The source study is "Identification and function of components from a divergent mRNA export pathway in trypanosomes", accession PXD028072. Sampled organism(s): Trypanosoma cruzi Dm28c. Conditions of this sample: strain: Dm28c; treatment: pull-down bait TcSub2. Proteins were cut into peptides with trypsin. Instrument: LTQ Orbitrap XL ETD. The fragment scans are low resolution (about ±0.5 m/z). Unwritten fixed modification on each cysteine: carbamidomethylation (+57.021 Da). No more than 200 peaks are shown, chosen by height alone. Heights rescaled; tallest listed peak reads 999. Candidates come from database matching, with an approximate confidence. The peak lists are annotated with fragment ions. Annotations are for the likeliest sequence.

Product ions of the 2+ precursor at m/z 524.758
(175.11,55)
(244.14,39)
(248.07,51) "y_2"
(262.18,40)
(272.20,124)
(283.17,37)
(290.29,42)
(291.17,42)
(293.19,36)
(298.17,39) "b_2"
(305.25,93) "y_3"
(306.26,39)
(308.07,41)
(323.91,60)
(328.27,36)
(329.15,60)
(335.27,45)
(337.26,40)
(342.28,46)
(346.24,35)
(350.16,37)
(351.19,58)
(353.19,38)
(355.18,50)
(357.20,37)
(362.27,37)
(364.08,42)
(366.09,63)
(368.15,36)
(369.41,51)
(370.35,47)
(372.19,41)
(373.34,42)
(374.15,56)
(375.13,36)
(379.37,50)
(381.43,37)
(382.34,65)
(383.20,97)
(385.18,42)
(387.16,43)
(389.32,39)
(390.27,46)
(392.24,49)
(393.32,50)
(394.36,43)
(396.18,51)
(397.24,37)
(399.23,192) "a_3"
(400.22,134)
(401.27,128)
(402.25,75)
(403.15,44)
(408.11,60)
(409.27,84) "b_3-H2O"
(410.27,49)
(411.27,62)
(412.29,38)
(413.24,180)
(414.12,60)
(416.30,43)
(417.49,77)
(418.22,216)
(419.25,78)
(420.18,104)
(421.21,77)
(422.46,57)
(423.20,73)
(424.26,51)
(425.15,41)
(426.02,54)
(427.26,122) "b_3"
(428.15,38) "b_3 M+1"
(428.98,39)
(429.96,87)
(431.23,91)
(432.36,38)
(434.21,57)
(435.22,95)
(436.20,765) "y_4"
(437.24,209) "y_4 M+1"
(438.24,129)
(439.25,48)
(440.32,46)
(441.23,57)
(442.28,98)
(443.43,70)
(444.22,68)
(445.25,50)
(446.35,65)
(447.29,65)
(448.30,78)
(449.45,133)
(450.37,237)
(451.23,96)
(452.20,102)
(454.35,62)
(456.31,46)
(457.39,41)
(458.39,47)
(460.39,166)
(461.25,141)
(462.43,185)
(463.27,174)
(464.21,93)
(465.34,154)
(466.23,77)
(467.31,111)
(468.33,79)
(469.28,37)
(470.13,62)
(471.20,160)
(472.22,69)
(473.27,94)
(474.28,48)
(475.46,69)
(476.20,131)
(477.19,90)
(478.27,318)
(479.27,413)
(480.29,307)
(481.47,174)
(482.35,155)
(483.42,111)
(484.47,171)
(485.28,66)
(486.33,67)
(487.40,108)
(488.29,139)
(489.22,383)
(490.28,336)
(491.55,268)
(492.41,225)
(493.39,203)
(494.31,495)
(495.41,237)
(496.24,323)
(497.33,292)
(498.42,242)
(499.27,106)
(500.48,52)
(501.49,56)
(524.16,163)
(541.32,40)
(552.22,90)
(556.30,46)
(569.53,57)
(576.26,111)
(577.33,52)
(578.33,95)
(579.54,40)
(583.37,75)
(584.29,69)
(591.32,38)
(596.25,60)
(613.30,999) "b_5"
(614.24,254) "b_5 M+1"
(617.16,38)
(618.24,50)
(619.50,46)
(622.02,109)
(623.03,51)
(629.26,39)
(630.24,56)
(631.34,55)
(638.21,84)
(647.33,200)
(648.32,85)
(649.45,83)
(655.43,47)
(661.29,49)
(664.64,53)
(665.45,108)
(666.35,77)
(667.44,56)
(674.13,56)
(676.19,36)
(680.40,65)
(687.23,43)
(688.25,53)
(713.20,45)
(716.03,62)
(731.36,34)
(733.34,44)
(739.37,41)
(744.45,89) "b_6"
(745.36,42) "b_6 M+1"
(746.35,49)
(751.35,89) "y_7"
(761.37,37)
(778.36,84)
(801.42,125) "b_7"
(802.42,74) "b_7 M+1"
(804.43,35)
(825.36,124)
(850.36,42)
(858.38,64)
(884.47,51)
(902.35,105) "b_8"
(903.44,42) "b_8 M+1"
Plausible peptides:
1) [+42.0106]-RVEADMGTK [0.65]
Neutral mass: 1047.501 Da